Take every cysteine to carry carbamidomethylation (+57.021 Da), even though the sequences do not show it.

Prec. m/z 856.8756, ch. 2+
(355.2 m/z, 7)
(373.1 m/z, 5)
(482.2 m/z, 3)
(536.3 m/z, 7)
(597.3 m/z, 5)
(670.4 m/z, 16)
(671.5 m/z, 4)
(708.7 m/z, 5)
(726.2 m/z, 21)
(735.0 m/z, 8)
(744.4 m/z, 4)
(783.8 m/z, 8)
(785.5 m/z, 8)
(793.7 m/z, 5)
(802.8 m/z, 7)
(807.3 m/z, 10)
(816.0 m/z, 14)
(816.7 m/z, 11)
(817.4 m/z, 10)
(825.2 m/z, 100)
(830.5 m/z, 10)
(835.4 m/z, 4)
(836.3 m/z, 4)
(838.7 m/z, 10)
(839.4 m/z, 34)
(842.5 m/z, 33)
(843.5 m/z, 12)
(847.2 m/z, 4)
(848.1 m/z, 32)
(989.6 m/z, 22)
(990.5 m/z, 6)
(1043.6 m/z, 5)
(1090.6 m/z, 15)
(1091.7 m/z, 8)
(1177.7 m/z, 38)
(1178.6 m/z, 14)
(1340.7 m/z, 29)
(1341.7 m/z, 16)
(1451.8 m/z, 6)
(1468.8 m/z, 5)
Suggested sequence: M(+15.99)PQYSTFGDSTSTFK (confident)
Modifications: oxidation on M1; Formula: C75H109N17O27S; Precursor mass error: -1.9 ppm; Explained intensity: 57%; Bond coverage: 9 of 14; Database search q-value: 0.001; From protein: Probable helicase senataxin (Setx, A2AKX3); Residues whose order the peaks leave open: M1-P2, S10-T11, S12-K15
Identified fragments: 482.2 [y4]; 670.4 [y6]; 785.5 [y7]; 842.5 [y8]; 989.6 [y9]; 1090.6 [y10]; 1177.7 [y11]; 1340.7 [y12]; 1468.8 [y13]; 735.0 [y13++]; 373.1 [b3]; 536.3 [b4]; 1043.6 [b9]; 1451.8 [y13-NH3]; 726.2 [y13-H2O++]; 355.2 [b3-H2O]; 848.1 [precursor-H2O++]; 671.5 [y6 isotope]; 843.5 [y8 isotope]; 990.5 [y9 isotope]; 1091.7 [y10 isotope]; 1178.6 [y11 isotope]; 1341.7 [y12 isotope]

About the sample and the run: The sample was taken from Mus musculus. The study identifies proteins that associate with PDZD8 in mouse neuroblastoma Neuro2A cells. FLAG-PDZD8 complexes were immunopurified from cells stably expressing FLAG-PDZD8 or a control vector, and peptides found in the control were subtracted to define PDZD8 interactors. Sample conditions: strain: Neuro2A; material: cells; extract: FLAG immunoprecipitate. Proteins were subjected to digestion with trypsin. Mass spectrometer: LTQ Orbitrap. Low-resolution MS/MS; allow 0.5 m/z on fragment masses.